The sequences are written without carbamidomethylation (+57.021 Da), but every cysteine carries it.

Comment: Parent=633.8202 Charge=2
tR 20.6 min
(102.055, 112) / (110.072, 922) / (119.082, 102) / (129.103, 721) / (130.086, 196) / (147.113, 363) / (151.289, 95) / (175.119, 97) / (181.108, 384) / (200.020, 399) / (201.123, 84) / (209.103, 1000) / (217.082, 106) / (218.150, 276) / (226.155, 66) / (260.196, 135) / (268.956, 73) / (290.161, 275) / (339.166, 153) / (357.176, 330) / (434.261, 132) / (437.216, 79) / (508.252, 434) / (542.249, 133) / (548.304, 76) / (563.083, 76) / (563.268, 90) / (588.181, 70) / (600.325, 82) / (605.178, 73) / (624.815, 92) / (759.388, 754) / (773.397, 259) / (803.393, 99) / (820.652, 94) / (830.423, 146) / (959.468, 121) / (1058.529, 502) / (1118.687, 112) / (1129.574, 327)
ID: HAVEAPVSEEAK
Certainty: confident, 99%
PTMs: none
Elemental formula: C54H87N15O20
Precursor error: +0.5 ppm
Share of listed intensity explained: 77%
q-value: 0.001
Protein: Flagellar filament outer layer protein (flaA, A0A0B7GZY3)
Residues: 97-108
Neutral mass: 1265.626 Da
Peptide ends: one end was not made by the enzyme
Order taken from the database: P6-V7, S8-E10
Assignments:
(102.055, 112) = imm(E) / (110.072, 922) = imm(H) / (119.082, 102) = none / (129.103, 721) = y1-H2O / (130.086, 196) = y1-NH3 / (147.113, 363) = y1 / (151.289, 95) = none / (175.119, 97) = none / (181.108, 384) = a2 / (200.020, 399) = none / (201.123, 84) = y2-NH3 / (209.103, 1000) = b2 / (217.082, 106) = internal-SE / (218.150, 276) = y2 / (226.155, 66) = none / (260.196, 135) = none / (268.956, 73) = none / (290.161, 275) = b3-H2O / (339.166, 153) = none / (357.176, 330) = none / (434.261, 132) = none / (437.216, 79) = b4 / (508.252, 434) = b5 / (542.249, 133) = internal-PVSEE / (548.304, 76) = none / (563.083, 76) = none / (563.268, 90) = y5 / (588.181, 70) = none / (600.325, 82) = none / (605.178, 73) = none / (624.815, 92) = p-H2O^2 / (759.388, 754) = y7 / (773.397, 259) = b8-H2O / (803.393, 99) = none / (820.652, 94) = none / (830.423, 146) = y8 / (959.468, 121) = y9 / (1058.529, 502) = y10 / (1118.687, 112) = none / (1129.574, 327) = y11

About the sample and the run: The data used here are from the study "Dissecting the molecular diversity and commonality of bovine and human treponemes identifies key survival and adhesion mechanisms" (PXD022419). Experimental condition: organism: Treponema phagedenis; material: cell pellet. The proteins were cleaved with trypsin. Spectra from Q Exactive.